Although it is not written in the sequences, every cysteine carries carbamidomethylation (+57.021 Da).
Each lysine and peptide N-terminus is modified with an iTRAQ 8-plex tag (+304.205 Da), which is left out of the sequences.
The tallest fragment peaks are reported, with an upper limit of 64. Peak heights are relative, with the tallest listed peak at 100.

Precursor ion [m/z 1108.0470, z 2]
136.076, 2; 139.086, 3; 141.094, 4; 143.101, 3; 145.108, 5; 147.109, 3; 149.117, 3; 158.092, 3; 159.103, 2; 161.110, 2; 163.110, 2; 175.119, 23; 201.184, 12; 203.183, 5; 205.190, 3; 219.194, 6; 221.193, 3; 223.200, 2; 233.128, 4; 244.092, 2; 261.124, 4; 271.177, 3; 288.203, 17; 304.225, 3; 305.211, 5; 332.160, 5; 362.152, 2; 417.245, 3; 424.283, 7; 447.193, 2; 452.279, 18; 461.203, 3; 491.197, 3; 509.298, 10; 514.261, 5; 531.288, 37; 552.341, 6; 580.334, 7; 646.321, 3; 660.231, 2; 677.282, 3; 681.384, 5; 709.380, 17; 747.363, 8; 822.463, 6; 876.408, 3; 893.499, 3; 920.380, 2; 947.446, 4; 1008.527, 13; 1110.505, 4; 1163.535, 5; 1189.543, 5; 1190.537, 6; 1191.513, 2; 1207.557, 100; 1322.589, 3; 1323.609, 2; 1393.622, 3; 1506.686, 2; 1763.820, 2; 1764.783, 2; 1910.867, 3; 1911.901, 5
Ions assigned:
  136.076 imm Y
  158.092 y1-17
  175.119 y1
  233.128 int. PY-28
  244.092 int. NE
  261.124 int. PY
  271.177 y2-17
  288.203 y2
  305.211 cleaved tag
  332.160 int. PYA
  417.245 y3
  424.283 a1
  452.279 b1
  461.203 int. PYAE
  509.298 b2
  514.261 y4-17
  531.288 y4
  552.341 a3
  580.334 b3
  646.321 y5
  677.282 int. PYAETD
  681.384 a4
  709.380 b4
  747.363 y6
  822.463 b5
  876.408 y7
  893.499 b6
  947.446 y8
  1008.527 b7
  1110.505 y9
  1189.543 y10-18
  1190.537 y10-17
  1207.557 y10
  1322.589 y11
  1393.622 y12
  1506.686 y13
  1763.820 y16
  1910.867 b15-17
Plausible peptides:
1. FGAELADPYAETDNEIR 99%
Chemical formula: C90[13C]7H147N24[15N]O34
Backbone bonds with an ion: 16 of 16
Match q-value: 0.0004
Protein: GST N-terminal domain-containing protein (PHATRDRAFT_35579, B7FYN6)
Protein's organism: Phaeodactylum tricornutum
Stretches of unproven order: none

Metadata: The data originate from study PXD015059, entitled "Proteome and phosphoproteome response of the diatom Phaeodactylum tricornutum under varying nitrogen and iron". Organism(s): Phaeodactylum tricornutum. Conditions of this sample: material: cells. The peptides come from proteins digested with trypsin. Instrument for these spectra: LTQ Orbitrap Velos.